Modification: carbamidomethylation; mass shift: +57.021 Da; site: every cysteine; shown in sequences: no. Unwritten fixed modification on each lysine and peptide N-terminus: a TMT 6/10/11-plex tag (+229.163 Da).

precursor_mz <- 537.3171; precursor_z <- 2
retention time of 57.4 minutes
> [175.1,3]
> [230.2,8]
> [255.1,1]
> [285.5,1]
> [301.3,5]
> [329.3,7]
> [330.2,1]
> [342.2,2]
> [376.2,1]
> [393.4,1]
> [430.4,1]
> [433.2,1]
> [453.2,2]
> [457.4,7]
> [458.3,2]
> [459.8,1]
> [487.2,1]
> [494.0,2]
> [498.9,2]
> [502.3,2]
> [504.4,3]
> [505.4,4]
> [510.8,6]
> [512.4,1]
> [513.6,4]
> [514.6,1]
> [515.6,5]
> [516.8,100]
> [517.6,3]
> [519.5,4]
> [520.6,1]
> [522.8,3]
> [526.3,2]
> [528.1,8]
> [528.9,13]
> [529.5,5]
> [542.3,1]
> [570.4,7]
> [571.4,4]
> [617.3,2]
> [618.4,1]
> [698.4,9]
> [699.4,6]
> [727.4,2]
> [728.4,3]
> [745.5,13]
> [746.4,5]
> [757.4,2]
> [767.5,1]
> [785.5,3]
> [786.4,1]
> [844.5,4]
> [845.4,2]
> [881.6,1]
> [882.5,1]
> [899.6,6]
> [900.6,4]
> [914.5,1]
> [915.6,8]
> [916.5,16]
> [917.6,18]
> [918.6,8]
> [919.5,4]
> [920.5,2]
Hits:
- VQIQSNR | 99%
Theoretical neutral mass: 1072.6192 Da
Explained intensity: 25%
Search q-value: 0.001
Source protein: Microtubule-actin cross-linking factor 1, isoforms 1/2/3/4/5 (MACF1, Q9UPN3)
Position in protein: 246-252
Residues the ladder does not order: none
What each peak is: y6 (745.5); b4 (698.4); parent-H2O²⁺ (528.1); b2 (457.4); b3 (570.4); b1 (329.3); b6 (899.6); y6 iso1 (746.4); a1 (301.3); b6 iso1 (900.6); y1 (175.1); y6-NH3 (728.4); b5 (785.5); y4 (504.4); y5 (617.3); b2 iso1 (458.3); b5 iso1 (786.4)

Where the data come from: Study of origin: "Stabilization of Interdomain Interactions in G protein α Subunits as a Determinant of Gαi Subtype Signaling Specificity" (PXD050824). The origin of the sample is Homo sapiens. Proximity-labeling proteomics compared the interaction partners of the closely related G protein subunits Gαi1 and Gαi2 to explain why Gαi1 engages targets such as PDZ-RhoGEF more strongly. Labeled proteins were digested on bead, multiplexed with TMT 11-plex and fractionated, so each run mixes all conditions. The proteins were cleaved with trypsin. The instrument was Orbitrap Fusion, and the fragmentation method was CID. The fragment scans are low resolution (about ±0.5 m/z).